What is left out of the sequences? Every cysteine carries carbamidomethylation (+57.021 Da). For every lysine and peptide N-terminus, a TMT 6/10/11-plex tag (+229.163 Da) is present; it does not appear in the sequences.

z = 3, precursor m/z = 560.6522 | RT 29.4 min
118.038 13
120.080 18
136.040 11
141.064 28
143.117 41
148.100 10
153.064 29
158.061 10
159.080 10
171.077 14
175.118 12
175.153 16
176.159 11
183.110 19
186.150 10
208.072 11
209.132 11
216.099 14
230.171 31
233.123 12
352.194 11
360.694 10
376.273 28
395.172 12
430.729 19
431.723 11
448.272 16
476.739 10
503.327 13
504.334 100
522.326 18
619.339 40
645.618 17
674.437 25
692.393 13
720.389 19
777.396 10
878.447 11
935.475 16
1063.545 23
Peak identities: 376.273 (y1) | 504.334 (y3) | 674.437 (y5) | 448.272 (b2) | 619.339 (b4) | 720.389 (b5) | 777.396 (b6) | 878.447 (b7) | 935.475 (b8) | 1063.545 (b10) | 692.393 (a5) | 216.099 (int(NT)) | 120.080 (Imm-F) | 230.171 (cleaved tag)
Plausible peptides:
1. AFGNTGTGAGLGAK - almost certain
Modified residues: only the fixed ones
Chemical formula: C68[13C]8H124N18[15N]2O22
Calculated mass: 1678.9408 Da
Precursor mass error: -3.6 ppm
Intensity explained: 48%
Backbone bonds with an ion: 10 of 13
Neutral mass: 1678.935 Da

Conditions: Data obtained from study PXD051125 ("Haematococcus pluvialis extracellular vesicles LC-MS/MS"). The study profiles the proteins of extracellular vesicles isolated from the culture medium of the microalga Haematococcus pluvialis at three growth stages (green vegetative motile, green nonmotile, red nonmotile cyst), grown under high light and sodium acetate stress. Two biological replicates per stage were TMT-labelled, pooled, and fractionated by HPLC before LC-MS/MS. Sample details: organism: Haematococcus pluvialis; material: extracellular vesicles from culture medium; treatment: high light (350 µmol/m2/s) and sodium acetate (45 mM) stress; extract: exosome protein extraction kit, tryptic peptides; method: TMT labelling, HPLC fractionation, LC-MS/MS. The enzyme used for digestion was trypsin.